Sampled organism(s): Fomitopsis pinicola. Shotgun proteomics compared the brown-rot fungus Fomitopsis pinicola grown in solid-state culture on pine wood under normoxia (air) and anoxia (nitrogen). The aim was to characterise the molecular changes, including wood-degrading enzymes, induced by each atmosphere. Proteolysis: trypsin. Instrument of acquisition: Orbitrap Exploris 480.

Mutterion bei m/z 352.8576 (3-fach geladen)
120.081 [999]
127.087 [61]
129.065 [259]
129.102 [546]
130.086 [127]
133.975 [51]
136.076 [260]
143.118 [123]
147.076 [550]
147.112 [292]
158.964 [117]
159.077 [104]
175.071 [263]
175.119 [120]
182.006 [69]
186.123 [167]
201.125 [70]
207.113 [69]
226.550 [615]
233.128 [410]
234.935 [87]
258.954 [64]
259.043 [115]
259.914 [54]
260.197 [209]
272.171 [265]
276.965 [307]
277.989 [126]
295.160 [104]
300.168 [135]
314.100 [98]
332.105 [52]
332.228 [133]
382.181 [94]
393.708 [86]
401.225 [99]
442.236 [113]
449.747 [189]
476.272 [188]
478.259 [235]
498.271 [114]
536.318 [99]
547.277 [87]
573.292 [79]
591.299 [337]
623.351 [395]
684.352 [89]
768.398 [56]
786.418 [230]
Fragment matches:
y1 175.119
y2 272.171
y4 498.271
y6^2 401.225
y7^2 449.747
y7^3 300.168
y8^2 478.259
b2 159.077
immonium F 120.081
Best match: TGPFRPEPR [99%]
Calculated monoisotopic mass: 1055.5512 Da
Matched intensity: 24%
Bonds covered: 6 of 8
Measured neutral mass: 1055.551 Da
Order not shown by the fragments: F4-R5, P6-E7
Probable second peptide in the scan: SSPYSGFGKK (3+), giving y1 147.112, b2 175.071, y3 332.228, y5 536.318, y6 623.351, y7 786.418